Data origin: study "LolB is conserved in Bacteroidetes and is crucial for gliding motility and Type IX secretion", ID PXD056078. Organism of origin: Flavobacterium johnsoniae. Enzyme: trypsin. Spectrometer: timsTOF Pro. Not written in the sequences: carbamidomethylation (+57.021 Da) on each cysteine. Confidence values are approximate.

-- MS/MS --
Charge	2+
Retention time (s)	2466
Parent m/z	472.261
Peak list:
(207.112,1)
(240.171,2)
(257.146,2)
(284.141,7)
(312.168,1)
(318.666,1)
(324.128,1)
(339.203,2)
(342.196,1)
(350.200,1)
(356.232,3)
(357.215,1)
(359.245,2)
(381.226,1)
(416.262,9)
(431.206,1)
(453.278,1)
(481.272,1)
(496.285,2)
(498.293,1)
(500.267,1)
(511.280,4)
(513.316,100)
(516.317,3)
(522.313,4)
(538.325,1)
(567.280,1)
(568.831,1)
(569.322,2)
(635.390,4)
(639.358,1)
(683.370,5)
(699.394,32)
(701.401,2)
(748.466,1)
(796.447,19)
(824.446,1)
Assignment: FPWPGIAR
Reliability: near certain, 99%
Modified residues: none; Explained intensity: 78%; Bonds covered: 5 of 7; Observed mass: 942.507 Da; Order not fixed by the main ion series: I6-R8
Explained peaks: 513.316 [y5], 699.394 [y6], 796.447 [y7], 416.262 [y4], 284.141 [int(PW)], 496.285 [y5-NH3], 359.245 [y3], 339.203 [int(PGIA)], 431.206 [b3], 350.200 [y6^2+], 567.280 [b5-H2O]